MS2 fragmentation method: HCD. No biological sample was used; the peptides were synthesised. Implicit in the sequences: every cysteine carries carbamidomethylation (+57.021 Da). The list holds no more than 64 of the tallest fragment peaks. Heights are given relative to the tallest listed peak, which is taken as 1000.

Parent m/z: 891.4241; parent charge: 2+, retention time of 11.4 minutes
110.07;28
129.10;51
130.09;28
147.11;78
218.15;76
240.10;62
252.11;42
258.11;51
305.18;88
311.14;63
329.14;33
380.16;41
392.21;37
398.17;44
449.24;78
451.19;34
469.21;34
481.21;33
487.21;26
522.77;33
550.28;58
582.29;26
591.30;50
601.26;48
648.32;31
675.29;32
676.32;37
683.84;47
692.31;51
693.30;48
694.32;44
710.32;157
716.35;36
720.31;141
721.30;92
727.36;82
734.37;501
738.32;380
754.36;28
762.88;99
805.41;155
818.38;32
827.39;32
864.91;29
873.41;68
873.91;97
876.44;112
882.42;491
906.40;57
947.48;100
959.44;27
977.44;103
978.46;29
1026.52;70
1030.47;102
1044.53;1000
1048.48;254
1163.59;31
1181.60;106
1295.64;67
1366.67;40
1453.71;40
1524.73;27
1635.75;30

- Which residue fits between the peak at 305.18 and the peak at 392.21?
  The gap comes to 87.03. The residue that fits is serine (S), residue mass 87.03.

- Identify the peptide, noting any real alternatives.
  EQASANHPAAAPSTGSSAK - 99%

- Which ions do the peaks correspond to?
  {"110.07": "immonium H", "129.10": "y1-H2O", "130.09": "y1-NH3", "147.11": "y1", "218.15": "y2", "240.10": "b2-H2O", "252.11": "internal NH", "258.11": "b2", "305.18": "y3", "311.14": "b3-H2O", "329.14": "b3", "392.21": "y4", "398.17": "b4-H2O", "449.24": "y5", "469.21": "b5-H2O", "487.21": "b5", "522.77": "y12(2+)", "550.28": "y6", "582.29": "y13-H2O(2+)", "591.30": "y13(2+)", "601.26": "b6", "648.32": "y14(2+)", "683.84": "y15(2+)", "710.32": "a7", "716.35": "y8-H2O", "720.31": "b7-H2O", "721.30": "b7-NH3", "727.36": "y16(2+)", "734.37": "y8", "738.32": "b7", "754.36": "y17-NH3(2+)", "762.88": "y17(2+)", "805.41": "y9", "876.44": "y10", "882.42": "prec-H2O(2+)", "906.40": "b9", "947.48": "y11", "959.44": "b10-H2O", "977.44": "b10", "1026.52": "y12-H2O", "1030.47": "b11-H2O", "1044.53": "y12", "1048.48": "b11", "1163.59": "y13-H2O", "1181.60": "y13", "1295.64": "y14", "1366.67": "y15", "1453.71": "y16", "1524.73": "y17", "1635.75": "b18"}